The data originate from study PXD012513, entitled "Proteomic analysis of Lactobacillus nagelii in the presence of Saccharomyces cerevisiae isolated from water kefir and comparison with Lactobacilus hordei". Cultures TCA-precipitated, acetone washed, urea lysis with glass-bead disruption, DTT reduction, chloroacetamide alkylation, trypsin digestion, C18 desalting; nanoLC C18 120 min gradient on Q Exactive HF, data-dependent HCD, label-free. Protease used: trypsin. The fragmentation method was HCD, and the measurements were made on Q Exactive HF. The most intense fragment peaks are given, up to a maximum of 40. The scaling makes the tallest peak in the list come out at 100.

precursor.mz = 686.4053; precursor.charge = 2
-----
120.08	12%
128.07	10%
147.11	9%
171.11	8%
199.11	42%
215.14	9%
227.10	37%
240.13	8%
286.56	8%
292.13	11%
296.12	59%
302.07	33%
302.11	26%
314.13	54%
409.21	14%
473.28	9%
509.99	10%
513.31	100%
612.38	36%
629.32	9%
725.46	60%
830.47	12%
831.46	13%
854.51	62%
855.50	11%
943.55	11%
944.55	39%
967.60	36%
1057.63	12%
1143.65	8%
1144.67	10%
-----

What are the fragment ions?
120.08 → Imm-F
171.11 → b2
240.13 → b3-H2O
292.13 → GSF internal
513.31 → y4
612.38 → y5
629.32 → b6-H2O
725.46 → y6
854.51 → y7
967.60 → y8

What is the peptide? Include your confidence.
LGSFLELVPIQR - secure

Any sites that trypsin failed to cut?
No, none.